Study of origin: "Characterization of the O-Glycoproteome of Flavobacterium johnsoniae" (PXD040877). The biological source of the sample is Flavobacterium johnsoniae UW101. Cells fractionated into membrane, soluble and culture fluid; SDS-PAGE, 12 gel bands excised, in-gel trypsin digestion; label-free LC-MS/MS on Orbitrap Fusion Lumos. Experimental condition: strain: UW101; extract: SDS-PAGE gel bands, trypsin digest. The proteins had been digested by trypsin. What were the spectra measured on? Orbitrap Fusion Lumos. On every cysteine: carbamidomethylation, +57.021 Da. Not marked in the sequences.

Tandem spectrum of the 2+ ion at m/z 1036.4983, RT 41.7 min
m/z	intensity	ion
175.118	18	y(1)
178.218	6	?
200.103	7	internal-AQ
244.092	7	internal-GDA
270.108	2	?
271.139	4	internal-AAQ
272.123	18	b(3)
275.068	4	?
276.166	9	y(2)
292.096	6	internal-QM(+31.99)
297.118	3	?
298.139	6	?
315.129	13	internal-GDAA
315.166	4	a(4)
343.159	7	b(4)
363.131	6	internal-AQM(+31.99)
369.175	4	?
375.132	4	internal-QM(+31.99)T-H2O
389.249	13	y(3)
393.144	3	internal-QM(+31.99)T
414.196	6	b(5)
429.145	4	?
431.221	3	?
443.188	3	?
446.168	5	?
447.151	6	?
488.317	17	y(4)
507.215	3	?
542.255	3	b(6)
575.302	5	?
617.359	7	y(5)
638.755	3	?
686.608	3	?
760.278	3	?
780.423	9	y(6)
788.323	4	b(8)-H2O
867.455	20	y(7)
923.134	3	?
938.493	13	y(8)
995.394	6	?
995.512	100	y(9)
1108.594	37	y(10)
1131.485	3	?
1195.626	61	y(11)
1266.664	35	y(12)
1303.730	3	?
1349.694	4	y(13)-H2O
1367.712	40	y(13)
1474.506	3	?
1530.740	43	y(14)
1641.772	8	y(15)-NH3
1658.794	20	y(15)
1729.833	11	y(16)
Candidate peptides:
* VGDAAQM(+31.99)TASLGASYEVLTR: good
Modified residues: dioxidation on M7
Chemical formula: C86H142N24O33S
Theoretical neutral mass: 2070.9892 Da
Mass error: -3.4 ppm
Matched intensity: 87%
Protein: SusC-like TonB-dependent receptor (Fjoh_0736, A5FLZ8)
Protein positions: 796-815
Observed mass: 2070.982 Da
Residues the ladder does not order: V1-D3